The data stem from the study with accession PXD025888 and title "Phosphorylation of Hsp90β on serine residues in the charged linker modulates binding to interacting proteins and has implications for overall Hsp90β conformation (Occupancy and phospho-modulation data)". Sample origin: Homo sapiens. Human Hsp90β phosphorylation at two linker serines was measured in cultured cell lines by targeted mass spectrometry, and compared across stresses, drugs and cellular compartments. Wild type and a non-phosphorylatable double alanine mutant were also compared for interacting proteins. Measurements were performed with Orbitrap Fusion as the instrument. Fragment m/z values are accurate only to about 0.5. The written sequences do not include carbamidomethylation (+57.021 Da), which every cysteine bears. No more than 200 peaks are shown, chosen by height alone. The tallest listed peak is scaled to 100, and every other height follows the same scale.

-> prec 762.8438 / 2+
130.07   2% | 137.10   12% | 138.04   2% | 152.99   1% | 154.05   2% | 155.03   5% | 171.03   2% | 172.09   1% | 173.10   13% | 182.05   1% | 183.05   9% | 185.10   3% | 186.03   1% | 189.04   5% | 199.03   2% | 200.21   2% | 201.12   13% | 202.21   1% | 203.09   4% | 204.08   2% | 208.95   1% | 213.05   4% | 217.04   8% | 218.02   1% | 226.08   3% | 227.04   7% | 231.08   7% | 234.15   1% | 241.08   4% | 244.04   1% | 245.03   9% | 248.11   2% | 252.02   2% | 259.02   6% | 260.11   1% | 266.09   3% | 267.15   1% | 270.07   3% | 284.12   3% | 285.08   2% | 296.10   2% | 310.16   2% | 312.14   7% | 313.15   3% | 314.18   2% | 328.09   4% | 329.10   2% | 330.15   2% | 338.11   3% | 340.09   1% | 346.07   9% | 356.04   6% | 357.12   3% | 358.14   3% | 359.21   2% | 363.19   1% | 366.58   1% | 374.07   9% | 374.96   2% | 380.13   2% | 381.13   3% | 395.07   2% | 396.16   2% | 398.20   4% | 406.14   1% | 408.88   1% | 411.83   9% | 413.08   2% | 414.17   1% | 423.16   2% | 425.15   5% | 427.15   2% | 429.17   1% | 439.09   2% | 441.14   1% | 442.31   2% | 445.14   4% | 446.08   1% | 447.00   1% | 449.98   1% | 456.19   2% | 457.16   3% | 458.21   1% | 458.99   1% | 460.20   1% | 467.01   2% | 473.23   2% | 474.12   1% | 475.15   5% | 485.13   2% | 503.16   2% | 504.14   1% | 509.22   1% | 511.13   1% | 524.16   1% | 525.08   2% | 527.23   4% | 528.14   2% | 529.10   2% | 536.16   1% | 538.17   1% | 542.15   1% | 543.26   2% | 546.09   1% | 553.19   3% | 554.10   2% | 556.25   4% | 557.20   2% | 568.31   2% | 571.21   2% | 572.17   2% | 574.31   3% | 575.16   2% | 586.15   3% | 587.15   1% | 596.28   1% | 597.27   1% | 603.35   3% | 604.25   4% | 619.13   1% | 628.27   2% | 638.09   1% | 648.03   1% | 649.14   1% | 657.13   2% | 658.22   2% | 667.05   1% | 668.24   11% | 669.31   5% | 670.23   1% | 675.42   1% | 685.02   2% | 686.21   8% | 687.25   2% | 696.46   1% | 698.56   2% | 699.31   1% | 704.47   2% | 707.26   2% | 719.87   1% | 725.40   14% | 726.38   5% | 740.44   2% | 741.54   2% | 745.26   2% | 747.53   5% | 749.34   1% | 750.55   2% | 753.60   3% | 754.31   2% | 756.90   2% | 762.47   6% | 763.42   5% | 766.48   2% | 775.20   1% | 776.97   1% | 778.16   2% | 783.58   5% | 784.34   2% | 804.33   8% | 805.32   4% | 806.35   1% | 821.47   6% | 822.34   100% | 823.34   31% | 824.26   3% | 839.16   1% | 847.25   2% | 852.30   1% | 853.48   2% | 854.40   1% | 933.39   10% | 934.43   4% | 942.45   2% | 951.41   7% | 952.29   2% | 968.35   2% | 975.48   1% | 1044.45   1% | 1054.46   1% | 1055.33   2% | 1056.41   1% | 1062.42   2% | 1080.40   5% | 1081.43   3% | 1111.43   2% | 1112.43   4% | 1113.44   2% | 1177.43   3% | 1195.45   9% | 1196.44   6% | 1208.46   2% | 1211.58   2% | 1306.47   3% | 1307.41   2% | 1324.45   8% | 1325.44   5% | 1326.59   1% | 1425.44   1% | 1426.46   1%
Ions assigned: 822.34 = y7; 823.34 = y7 iso1; 725.40 = y6; 173.10 = a2; 201.12 = b2; 137.10 = y1-H2O; 933.39 = y8-H2O; 183.05 = b2-H2O; 1195.45 = y10; 411.83 = y7 2+; 1324.45 = y11; 804.33 = y7-H2O; 951.41 = y8; 312.14 = b3-H2O; 1196.44 = y10 iso1; 1080.40 = y9; 155.03 = y1; 1325.44 = y11 iso1; 726.38 = y6 iso1; 398.20 = y3; 445.14 = b4; 527.23 = y4; 556.25 = b5-H2O; 381.13 = y3-NH3; 1081.43 = y9 iso1; 574.31 = b5; 270.07 = y2; 1306.47 = y11-H2O; 1177.43 = y10-H2O; 330.15 = b3; 380.13 = y3-H2O; 427.15 = b4-H2O; 1062.42 = y9-H2O; 557.20 = b5-H2O iso1; 952.29 = y8 iso1; 1307.41 = y11-H2O iso1; 575.16 = b5 iso1; 446.08 = b4 iso1
Peptide candidates:
1) VTEDEEPPTEQDK[Label:13C(6)15N(2)] (confident)
Modifications: a heavy SILAC label on K13 | Elemental formula: C56[13C]6H97N13[15N]2O29 | Monoisotopic mass: 1523.6719 Da | Error: +0.8 ppm | Intensity explained: 45% | Protein: Importin-11 (IPO11, Q9UI26) | Protein's organism: Homo sapiens | Order not fixed by the main ion series: V1-T2, P8-T9